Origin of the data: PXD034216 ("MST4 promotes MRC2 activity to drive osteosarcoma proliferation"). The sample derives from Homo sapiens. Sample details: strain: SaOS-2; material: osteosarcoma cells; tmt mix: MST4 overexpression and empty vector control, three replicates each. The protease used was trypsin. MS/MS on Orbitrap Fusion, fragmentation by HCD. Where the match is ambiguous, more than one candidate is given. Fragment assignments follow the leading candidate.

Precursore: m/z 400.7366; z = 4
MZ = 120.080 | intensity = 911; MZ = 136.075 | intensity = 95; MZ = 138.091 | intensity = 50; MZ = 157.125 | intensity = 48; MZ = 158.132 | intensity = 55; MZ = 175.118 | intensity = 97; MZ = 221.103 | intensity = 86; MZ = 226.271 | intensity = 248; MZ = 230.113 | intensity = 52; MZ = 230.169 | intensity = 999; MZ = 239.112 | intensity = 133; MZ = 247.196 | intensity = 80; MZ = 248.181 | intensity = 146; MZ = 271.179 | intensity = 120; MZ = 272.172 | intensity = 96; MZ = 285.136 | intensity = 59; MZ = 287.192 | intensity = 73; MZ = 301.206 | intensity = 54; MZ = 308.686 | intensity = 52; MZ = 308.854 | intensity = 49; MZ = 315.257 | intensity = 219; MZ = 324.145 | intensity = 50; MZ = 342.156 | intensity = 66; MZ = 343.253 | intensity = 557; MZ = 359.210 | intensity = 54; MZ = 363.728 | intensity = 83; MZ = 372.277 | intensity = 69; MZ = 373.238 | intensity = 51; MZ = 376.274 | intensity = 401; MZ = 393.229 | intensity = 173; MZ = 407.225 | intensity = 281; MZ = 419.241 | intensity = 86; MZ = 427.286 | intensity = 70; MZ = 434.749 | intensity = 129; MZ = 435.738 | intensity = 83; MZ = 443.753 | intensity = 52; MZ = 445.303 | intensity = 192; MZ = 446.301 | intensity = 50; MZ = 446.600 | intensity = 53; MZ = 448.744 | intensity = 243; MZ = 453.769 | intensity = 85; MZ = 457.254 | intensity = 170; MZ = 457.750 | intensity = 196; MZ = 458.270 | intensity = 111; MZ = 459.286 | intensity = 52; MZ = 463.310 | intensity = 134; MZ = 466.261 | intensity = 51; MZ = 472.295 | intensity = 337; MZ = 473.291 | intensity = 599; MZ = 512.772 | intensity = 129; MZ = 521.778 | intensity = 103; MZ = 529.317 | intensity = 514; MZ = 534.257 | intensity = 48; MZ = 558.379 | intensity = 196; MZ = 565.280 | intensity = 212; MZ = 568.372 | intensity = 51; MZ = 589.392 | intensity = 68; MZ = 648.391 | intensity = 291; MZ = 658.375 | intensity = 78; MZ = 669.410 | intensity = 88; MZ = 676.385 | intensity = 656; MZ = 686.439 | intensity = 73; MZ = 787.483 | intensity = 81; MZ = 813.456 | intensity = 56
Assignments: 376.274 = y1 +K[TMT6plex]; 558.379 = y3 +IS[Dehydrated]; 686.439 = y4 +Q; 787.483 = y5 +T; 308.854 = y6+++ +H; 343.253 = b1 +[TMT6plex]-L; 472.295 = b2 +E; 529.317 = b3 +G; 676.385 = b4 +F; 407.225 = b5++ +H; 457.750 = b6++ +T; 521.778 = b7++ +Q; 427.286 = y2-H2O; 271.179 = y3-NH3++; 669.410 = y4-NH3; 453.769 = y6-H2O++; 658.375 = b4-H2O; 448.744 = b6-H2O++; 512.772 = b7-H2O++; 315.257 = a1; 648.391 = a4; 221.103 = internal HT-H2O; 230.113 = internal TQ; 239.112 = internal HT; 285.136 = internal FH; 342.156 = internal GFH; 120.080 = imm(F); 230.169 = tag ion
Sequences that fit:
* [TMT6plex]-LEGFHTQIS[Dehydrated]K[TMT6plex] [90%]
Precursor error: -0.8 ppm | Residues the ladder does not order: I8-S9